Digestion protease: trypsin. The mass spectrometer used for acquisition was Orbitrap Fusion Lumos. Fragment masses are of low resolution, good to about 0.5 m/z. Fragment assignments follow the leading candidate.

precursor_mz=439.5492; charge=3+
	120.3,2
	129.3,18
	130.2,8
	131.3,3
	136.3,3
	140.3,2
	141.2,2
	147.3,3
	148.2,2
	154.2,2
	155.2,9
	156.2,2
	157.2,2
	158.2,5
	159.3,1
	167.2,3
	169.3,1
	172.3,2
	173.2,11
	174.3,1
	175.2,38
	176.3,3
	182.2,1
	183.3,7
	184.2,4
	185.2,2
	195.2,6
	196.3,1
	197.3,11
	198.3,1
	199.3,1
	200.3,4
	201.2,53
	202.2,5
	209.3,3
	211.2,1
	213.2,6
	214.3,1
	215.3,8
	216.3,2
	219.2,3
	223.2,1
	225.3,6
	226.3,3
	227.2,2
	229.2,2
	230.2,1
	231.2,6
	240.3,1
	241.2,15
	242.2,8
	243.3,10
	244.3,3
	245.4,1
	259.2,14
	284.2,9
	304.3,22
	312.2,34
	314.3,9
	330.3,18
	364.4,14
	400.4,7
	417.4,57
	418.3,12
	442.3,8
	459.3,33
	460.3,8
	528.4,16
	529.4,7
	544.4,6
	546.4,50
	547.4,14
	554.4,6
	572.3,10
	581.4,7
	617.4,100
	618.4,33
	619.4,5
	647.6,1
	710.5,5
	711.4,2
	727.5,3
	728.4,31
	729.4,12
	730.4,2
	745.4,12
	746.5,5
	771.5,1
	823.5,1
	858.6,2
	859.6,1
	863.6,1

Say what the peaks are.
- 175.2: y1 +R
- 304.3: y2 +E
- 417.4: y3 +L
- 546.4: y4 +E
- 617.4: y5 +A
- 745.4: y6 +Q
- 858.6: y7 +I
- 259.2: b2 +EE
- 330.3: b3 +A
- 459.3: b4 +E
- 572.3: b5 +I
- 771.5: b7 +QA
- 158.2: y1-NH3
- 400.4: y3-NH3
- 528.4: y4-H2O
- 728.4: y6-NH3
- 364.4: y6-H2O++
- 241.2: b2-H2O
- 312.2: b3-H2O
- 554.4: b5-H2O
- 231.2: a2
- 418.3: y3 isotope
- 460.3: b4 isotope
- 547.4: y4 isotope
- 618.4: y5 isotope
- 729.4: y6-NH3 isotope
- 746.5: y6 isotope
- 859.6: y7 isotope

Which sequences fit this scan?
EEAEIQAELER
Assignment confidence: 0.99
Alternatives: none in contention